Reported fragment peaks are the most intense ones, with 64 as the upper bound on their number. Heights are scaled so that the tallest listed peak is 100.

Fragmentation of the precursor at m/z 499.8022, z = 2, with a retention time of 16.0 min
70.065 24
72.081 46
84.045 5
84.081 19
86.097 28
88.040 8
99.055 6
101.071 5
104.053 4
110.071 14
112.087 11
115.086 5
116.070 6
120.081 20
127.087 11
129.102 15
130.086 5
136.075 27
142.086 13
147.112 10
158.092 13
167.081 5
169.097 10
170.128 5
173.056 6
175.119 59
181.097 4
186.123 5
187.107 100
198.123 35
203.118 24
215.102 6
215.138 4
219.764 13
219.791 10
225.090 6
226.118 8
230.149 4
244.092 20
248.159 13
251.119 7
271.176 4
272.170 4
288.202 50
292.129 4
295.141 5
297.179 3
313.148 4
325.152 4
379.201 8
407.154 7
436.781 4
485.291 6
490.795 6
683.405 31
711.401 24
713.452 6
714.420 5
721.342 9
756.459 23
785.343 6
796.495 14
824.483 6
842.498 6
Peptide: RKPSIELR (90%)
Mods: none | Formula: C43H79N15O12 | Precursor error: -13.4 ppm | Bond coverage: 4 of 7 | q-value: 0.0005 | Protein: V-type proton ATPase subunit f (YPR170W-B, P0C5R9) | Species: Saccharomyces cerevisiae | Precursor neutral mass: 997.590 Da
Peaks accounted for:
70.065,imm P
84.045,imm E-H2O
84.081,imm K-NH3
86.097,imm L/I
112.087,imm R-NH3
158.092,y1-NH3
175.119,y1
271.176,y2-NH3
288.202,y2
490.795,p-H2O^2+
711.401,b6
714.420,y6
796.495,a7
824.483,b7
842.498,y7

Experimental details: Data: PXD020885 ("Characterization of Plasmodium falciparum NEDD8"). Origin (species): Saccharomyces cerevisiae. The sample: strain: BY4741; material: anti-HA immunoprecipitate of cell lysate; genotype: rub1 deletion expressing HA-tagged P. falciparum NEDD8; treatment: anti-HA immunoprecipitation; medium: YPD; extract: in-gel tryptic digest. The digesting enzyme was trypsin. MS instrument: Q Exactive HF | fragmentation: HCD.